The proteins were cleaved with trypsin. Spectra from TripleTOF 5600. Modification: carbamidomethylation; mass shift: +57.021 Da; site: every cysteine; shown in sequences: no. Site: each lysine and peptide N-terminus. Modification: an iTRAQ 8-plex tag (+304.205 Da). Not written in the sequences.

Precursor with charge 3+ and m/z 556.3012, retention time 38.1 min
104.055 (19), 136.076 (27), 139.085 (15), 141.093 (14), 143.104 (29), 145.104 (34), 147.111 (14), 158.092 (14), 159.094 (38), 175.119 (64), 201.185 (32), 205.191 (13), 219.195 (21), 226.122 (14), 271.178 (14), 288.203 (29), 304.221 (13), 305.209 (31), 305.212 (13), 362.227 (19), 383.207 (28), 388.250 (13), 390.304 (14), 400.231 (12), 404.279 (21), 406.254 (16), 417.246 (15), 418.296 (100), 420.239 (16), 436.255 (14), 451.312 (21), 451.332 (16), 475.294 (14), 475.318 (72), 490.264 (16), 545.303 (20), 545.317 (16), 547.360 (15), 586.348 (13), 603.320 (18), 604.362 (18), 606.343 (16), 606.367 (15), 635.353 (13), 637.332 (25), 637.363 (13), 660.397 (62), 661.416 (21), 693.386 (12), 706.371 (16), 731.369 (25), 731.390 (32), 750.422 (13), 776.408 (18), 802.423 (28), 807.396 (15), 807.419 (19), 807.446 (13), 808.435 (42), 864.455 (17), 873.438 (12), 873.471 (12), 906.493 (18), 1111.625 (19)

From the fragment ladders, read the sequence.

Since the precursor at m/z 556.3012 has charge 3+, its neutral mass is 1665.882 Da.

We read the y series from the C-terminus, starting from water plus a proton (19.018):
y1 175.119: +156.101 = R
y2 288.203: +113.084 = L/I
y3 417.246: +129.043 = E
y4 545.303: +128.057 = Q
y5 731.390: +186.087 = W
y6 802.423: +71.033 = A
y7 873.471: +71.048 = A
Whole peptide (MH+) minus the last y ion: 793.42 = a gap, not read here

The b series is read from the N-terminus and starts from a proton (1.007):
b1 418.296: +417.289 = L/I with the terminal +304.21
b2 475.318: +57.022 = G
b3 606.367: +131.049 = M
b4 693.386: +87.019 = S

Across the two ladders, b 693.386 to the complement of y 873.471: 101.04 = T

The peptide assignment is LGMSTAAWQEIR, for which the calculated mass is 1665.882 Da. Telling L from I takes more than these masses.

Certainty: very high
Peak assignments:
* 175.119 = y1
* 288.203 = y2
* 417.246 = y3
* 545.303 = y4
* 731.390 = y5
* 802.423 = y6
* 873.471 = y7
* 418.296 = b1
* 475.318 = b2
* 606.367 = b3
* 693.386 = b4
* 158.092 = y1-NH3
* 271.178 = y2-NH3
* 390.304 = a1
* 104.055 = M immonium
* 159.094 = W immonium
* 305.212 = intact tag